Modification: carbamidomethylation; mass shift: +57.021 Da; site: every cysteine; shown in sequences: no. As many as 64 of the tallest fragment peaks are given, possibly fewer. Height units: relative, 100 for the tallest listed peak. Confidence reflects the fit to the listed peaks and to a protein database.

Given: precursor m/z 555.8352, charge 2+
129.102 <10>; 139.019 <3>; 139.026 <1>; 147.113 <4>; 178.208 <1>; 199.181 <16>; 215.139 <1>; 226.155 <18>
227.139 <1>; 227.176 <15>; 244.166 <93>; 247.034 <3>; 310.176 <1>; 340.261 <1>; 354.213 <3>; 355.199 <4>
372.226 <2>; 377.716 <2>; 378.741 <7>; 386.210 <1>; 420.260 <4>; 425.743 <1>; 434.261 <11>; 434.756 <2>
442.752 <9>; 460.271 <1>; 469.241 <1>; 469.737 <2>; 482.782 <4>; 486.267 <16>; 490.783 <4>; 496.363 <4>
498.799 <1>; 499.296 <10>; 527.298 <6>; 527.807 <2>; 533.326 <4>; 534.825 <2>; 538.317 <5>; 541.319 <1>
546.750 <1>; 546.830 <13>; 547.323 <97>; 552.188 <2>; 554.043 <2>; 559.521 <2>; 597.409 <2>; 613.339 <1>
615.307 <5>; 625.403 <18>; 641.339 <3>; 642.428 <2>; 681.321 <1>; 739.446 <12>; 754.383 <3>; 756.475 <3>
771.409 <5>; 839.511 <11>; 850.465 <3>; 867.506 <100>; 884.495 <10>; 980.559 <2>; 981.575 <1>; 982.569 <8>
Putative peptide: LLIRENQPK, very strong, 99%
Mods: none; Calculated mass: 1109.6557 Da; Precursor error: +0.1 ppm; Bond coverage: 8 of 8; Observed mass: 1109.656 Da; Order not shown by the fragments: none
Annotation: y1-H2O (129.102); y1 (147.113); a2 (199.181); y2-H2O (226.155); y2-NH3 (227.139); b2 (227.176); y2 (244.166); b3 (340.261); y3-H2O (354.213); y3-NH3 (355.199); y3 (372.226); y6^2 (386.210); b7-NH3^2 (425.743); b7^2 (434.261); y7^2 (442.752); y4-NH3 (469.241); b8^2 (482.782); y4 (486.267); y8-NH3^2 (490.783); b4 (496.363); y8^2 (499.296); p-H2O^2 (546.830); p-NH3^2 (547.323); a5 (597.409); y5 (615.307); b5 (625.403); b6 (739.446); y6-NH3 (754.383); y6 (771.409); a7 (839.511); b7 (867.506); y7 (884.495); y8-NH3 (980.559)

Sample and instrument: Experimental condition: run type: standard. Frag. method: HCD. The peptides are synthetic standards.